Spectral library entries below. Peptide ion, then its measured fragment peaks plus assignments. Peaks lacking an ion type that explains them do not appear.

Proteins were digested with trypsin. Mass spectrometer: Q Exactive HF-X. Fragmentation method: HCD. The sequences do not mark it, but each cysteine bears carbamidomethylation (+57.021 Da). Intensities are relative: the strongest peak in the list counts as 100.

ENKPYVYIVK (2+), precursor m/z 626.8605
102.06; 6 (a1)
129.10; 100 (y1-H2O)
130.09; 15 (y1-NH3)
136.08; 17 (immonium Y)
147.11; 33 (y1)
216.10; 6 (a2)
226.09; 9 (b2-H2O)
228.17; 3 (y2-H2O)
244.10; 6 (b2)
246.18; 20 (y2)
354.18; 5 (b3-H2O)
359.27; 7 (y3)
360.20; 14 (int PYV)
495.26; 3 (b8-H2O++)
522.34; 9 (y4)
523.26; 12 (int PYVY)
621.41; 3 (y5)
636.35; 10 (int PYVYI)
713.37; 3 (b6-H2O)
876.44; 3 (b7-H2O)
881.53; 24 (y7)
Match probability: 0.99

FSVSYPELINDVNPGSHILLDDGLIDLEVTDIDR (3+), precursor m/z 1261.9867
120.08; 71 (immonium F)
136.08; 35 (immonium Y)
175.12; 67 (y1)
187.11; 30 (int SV)
207.12; 28 (a2)
217.10; 39 (b2-H2O)
223.11; 22 (int SY-CO)
227.11; 37 (int PE)
235.11; 70 (b2)
251.11; 28 (int SY)
316.17; 100 (b3-H2O)
334.18; 20 (b3)
340.19; 58 (int PEL)
421.21; 60 (b4)
518.26; 23 (y4)
538.27; 55 (y9++)
556.28; 65 (a5)
566.27; 77 (b5-H2O)
584.28; 31 (b5)
619.31; 45 (y5)
682.35; 32 (int PELIND)
718.38; 47 (y6)
847.42; 41 (y7)
960.51; 75 (y8)
1067.56; 25 (y19-H2O++)
1075.54; 95 (y9)
1153.62; 76 (y21++)
1188.63; 63 (y10)
1210.64; 41 (y22++)
1260.16; 24 (y23++)
1358.73; 77 (y12)
1374.70; 60 (y25++)
1431.24; 48 (y26++)
1473.76; 41 (y13)
1588.79; 35 (y14)
1592.32; 45 (y29-NH3++)
1701.88; 26 (y15)
1814.96; 22 (y16)
Match probability: 0.99